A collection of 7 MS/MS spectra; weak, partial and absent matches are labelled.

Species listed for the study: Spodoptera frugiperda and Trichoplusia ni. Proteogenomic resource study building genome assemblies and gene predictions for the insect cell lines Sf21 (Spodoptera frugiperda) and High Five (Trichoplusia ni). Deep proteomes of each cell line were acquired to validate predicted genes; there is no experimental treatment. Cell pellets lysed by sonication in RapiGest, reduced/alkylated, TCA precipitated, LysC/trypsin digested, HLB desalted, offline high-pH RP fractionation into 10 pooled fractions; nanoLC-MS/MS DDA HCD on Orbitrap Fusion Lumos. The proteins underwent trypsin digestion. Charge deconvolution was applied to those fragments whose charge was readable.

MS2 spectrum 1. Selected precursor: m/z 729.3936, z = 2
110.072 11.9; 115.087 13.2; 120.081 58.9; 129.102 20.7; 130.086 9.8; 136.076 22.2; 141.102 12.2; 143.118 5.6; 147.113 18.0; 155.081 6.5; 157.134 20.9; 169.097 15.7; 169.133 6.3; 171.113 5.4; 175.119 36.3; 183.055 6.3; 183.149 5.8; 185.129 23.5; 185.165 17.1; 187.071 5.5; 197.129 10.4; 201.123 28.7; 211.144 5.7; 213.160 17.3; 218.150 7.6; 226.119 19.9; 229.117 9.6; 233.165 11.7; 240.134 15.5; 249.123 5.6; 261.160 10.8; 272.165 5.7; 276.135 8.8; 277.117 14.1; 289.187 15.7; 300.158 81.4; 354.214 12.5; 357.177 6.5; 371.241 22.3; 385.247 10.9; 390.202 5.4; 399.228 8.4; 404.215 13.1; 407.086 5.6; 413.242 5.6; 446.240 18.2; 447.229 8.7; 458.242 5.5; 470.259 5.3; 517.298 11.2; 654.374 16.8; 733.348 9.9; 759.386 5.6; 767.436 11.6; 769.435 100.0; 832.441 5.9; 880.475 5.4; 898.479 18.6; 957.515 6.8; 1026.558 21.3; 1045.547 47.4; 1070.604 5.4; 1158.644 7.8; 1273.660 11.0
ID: IADIFEPW[Oxidation]VPVR
Assignment confidence: 0.65
Also possible: IADIFEP[Oxidation]WVPVR, probability 0.10; other, probability 0.25
Peaks accounted for, taking the likeliest candidate: 769.435 y6+, 300.158 b3+, 120.081 F immonium, 1045.547 y8+, 175.119 y1+, 201.123 internal DI-CO, 185.129 b2+, 371.241 y3+, 157.134 a2+, 898.479 y7+, 277.117 internal FE, 354.214 y3-NH3+, 233.165 internal IF-CO, 1273.660 y10+, 385.247 a4+, 261.160 internal IF, 197.129 internal VP, 229.117 internal DI, 169.133 internal VP-CO, 249.123 internal FE-CO, 413.242 b4+, 187.071 internal AD, 390.202 internal IFE, 880.475 y7-H2O+

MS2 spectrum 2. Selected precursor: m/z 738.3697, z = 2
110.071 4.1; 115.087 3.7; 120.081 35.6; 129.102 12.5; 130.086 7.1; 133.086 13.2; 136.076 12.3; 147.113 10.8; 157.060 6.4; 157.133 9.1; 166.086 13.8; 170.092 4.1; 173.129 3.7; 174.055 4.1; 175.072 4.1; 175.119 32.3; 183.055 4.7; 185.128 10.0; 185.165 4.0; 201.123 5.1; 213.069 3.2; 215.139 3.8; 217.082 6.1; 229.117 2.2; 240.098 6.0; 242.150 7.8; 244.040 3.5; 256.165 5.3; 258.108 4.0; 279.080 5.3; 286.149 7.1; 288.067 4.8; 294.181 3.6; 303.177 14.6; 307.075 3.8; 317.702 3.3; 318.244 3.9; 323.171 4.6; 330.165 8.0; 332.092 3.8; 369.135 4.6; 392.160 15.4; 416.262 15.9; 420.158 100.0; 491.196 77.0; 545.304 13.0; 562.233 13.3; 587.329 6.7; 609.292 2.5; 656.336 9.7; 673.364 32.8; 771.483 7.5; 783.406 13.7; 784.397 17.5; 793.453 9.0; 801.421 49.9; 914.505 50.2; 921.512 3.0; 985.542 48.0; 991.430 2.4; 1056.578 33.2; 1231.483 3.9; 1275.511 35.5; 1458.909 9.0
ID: C[Pyro-carbamidomethyl]YIAALQQELQR
Assignment confidence: 0.75
Also possible: other, probability 0.25
Peaks accounted for: 420.158 b3+, 491.196 b4+, 914.505 y7+, 801.421 y6+, 985.542 y8+, 1056.578 y9+, 673.364 y5+, 175.119 y1+, 784.397 y6-NH3+, 416.262 y3+, 392.160 a3+, 303.177 y2+, 783.406 y6-H2O+, 562.233 b5+, 545.304 y4+, 136.076 Y immonium, 185.128 internal IA, 656.336 y5-NH3+, 157.133 internal IA-CO, 242.150 internal LQ, 286.149 y2-NH3+, 240.098 internal QE-H2O, 279.080 a2+, 256.165 internal IAA, 258.108 internal QE, 307.075 b2+

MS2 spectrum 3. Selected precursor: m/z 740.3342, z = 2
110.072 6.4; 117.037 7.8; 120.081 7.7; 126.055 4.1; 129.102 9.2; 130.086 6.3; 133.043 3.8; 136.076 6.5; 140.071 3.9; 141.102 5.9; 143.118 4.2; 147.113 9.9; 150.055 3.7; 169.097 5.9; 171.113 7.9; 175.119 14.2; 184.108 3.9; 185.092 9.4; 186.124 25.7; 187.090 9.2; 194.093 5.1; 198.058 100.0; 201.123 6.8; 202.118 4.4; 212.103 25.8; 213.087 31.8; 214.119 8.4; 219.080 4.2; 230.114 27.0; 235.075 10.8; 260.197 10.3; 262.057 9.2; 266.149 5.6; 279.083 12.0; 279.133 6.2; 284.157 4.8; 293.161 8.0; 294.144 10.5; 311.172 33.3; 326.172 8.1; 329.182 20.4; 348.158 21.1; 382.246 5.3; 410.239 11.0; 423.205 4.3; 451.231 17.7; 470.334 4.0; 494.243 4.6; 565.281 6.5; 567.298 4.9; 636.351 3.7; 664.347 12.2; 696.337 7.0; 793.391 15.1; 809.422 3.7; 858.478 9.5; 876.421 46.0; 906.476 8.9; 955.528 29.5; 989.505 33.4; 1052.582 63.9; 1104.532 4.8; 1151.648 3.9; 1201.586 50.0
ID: MM[Oxidation]PDLPNVDFER
Assignment confidence: 0.70
Also possible: M[Oxidation]MPDLPNVDFER, probability 0.30
Peaks accounted for, taking the likeliest candidate: 1201.586 y10+, 876.421 y7+, 989.505 y8+, 311.172 internal PNV, 451.231 y3+, 175.119 y1+, 279.083 b2+, 326.172 internal PDL, 120.081 F immonium, 1104.532 y9+

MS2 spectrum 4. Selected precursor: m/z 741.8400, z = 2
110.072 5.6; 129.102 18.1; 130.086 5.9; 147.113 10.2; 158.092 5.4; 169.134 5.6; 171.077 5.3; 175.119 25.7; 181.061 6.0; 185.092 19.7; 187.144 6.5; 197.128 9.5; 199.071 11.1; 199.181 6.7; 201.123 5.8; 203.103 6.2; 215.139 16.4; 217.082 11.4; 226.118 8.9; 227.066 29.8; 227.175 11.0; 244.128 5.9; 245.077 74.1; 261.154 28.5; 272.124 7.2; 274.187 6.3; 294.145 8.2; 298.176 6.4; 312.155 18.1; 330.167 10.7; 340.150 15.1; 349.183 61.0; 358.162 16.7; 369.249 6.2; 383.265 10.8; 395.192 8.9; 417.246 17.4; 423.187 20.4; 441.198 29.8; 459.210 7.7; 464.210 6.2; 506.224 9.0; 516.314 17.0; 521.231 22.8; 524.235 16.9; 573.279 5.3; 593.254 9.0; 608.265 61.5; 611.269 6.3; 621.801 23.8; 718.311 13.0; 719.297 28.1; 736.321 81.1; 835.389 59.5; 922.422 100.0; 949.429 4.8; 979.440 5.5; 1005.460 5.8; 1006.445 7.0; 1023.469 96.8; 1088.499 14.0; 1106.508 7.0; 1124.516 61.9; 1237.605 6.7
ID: EDLTTSVQSGDSSR as its M+1 isotope
Assignment confidence: 0.99
Also possible: nothing close
Bond coverage: 11 of 13
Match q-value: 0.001
Peaks accounted for: 922.422 y9+, 1023.469 y10+, 736.321 y7+, 245.077 b2+, 1124.516 y11+, 608.265 y6+, 349.183 y3+, 835.389 y8+, 227.066 b2-H2O+, 441.198 b4-H2O+, 719.297 y7-NH3+, 175.119 y1+, 521.231 y5+, 185.092 internal TT-H2O, 358.162 b3+, 215.139 internal LT, 340.150 b3-H2O+, 718.311 y7-H2O+, 217.082 a2+, 330.167 a3+, 197.128 internal LT-H2O, 459.210 b4+, 1106.508 y11-H2O+, 1006.445 y10-NH3+, 1237.605 y12+, 187.144 internal LT-CO, 203.103 internal TT, 464.210 y4+, 1005.460 y10-H2O+, 158.092 y1-NH3+

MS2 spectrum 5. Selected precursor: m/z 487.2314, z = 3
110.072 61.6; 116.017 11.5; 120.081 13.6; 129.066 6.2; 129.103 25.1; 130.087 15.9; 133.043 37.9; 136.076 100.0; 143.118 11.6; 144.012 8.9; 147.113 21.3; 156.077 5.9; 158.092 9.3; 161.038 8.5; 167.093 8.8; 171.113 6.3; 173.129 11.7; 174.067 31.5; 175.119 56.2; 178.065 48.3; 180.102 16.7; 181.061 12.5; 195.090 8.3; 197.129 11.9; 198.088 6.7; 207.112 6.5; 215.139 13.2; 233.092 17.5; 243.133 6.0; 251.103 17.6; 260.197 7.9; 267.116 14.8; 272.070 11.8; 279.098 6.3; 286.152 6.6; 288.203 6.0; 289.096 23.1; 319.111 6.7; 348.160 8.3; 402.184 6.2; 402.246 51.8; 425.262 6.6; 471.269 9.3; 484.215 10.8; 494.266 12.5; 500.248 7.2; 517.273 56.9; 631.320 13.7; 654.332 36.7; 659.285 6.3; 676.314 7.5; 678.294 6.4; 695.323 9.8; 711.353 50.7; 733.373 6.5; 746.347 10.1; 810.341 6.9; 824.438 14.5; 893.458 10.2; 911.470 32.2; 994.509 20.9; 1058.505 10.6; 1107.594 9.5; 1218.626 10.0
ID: C[Carbamidomethyl]QLM[Oxidation]SLGHN[Deamidated]GAVR
Assignment confidence: 0.99
Also possible: nothing close
Mass error: +1.1 ppm
Bond coverage: 9 of 12
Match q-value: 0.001
Peaks accounted for: 110.072 H immonium, 517.273 y5+, 175.119 y1+, 402.246 y4+, 711.353 y7+, 133.043 a1+, 654.332 y6+, 911.470 y9+, 289.096 b2+, 994.509 y10-CH4SO+, 824.438 y8+, 272.070 b2-NH3+, 143.118 internal LG-CO, 1058.505 y10+, 893.458 y9-H2O+, 1107.594 y11-CH4SO+, 158.092 y1-NH3+, 167.093 internal GH-CO, 348.160 internal LM[Oxidation]S, 195.090 internal GH, 500.248 y5-NH3+, 171.113 internal LG, 129.066 internal GA, 402.184 b3+

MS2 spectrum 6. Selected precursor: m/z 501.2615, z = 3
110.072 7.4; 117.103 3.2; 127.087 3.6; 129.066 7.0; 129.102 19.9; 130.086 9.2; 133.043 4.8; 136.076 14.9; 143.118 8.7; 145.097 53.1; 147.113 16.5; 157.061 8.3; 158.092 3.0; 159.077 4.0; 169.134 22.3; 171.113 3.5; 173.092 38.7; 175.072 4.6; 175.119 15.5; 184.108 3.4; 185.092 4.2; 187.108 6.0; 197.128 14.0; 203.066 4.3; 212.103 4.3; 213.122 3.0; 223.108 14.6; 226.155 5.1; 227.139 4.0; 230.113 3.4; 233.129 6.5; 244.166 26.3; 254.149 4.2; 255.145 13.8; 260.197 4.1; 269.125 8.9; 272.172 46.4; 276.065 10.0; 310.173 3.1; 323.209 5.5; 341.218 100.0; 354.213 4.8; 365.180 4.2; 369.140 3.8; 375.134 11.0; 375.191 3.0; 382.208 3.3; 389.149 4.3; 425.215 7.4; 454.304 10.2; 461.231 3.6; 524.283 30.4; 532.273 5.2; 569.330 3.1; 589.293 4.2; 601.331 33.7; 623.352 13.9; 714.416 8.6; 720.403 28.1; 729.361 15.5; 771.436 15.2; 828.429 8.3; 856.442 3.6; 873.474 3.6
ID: none found

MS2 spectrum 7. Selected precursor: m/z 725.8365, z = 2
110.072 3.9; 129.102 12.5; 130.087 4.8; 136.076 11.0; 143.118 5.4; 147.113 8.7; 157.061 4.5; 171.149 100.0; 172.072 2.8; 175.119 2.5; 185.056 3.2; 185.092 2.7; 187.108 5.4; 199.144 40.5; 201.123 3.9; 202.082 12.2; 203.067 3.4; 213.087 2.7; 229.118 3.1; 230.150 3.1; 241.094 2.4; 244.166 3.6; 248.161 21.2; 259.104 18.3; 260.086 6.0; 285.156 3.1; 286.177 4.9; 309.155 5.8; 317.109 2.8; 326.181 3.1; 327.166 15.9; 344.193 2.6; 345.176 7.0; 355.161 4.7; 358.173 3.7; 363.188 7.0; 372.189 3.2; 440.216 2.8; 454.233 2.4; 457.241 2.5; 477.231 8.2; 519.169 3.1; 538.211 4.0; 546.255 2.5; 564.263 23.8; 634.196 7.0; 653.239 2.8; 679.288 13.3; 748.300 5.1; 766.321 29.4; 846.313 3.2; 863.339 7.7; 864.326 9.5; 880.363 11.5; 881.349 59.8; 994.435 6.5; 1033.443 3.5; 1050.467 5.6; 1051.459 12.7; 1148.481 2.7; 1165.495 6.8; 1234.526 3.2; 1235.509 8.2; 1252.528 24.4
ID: VVSNGIN[Deamidated]SDSNDTK
Assignment confidence: 0.99
Also possible: nothing close
Mass error: +0.1 ppm
Bond coverage: 12 of 13
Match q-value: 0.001
Peaks accounted for: 171.149 a2+, 881.349 y8+, 199.144 b2+, 766.321 y7+, 1252.528 y12+, 564.263 y5+, 248.161 y2+, 259.104 internal SNG, 679.288 y6+, 1051.459 y10+, 129.102 y1-H2O+, 202.082 internal SN, 864.326 y8-NH3+, 147.113 y1+, 477.231 y4+, 1235.509 y12-NH3+, 863.339 y8-H2O+, 363.188 y3+, 345.176 y3-H2O+, 1165.495 y11+, 994.435 y9+, 187.108 internal VS, 286.177 b3+, 130.087 y1-NH3+, 201.123 internal IN[Deamidated]-CO, 358.173 internal VSNG, 1033.443 y10-H2O+, 203.067 internal N[Deamidated]S, 185.056 internal N[Deamidated]S-H2O, 1234.526 y12-H2O+, 372.189 internal SNGI, 285.156 internal NGI, 229.118 internal IN[Deamidated], 230.150 y2-H2O+, 317.109 internal DSN, 172.072 internal NG, 440.216 b5-NH3+, 1148.481 y11-NH3+, 457.241 b5+, 546.255 y5-H2O+, 241.094 internal SNG-H2O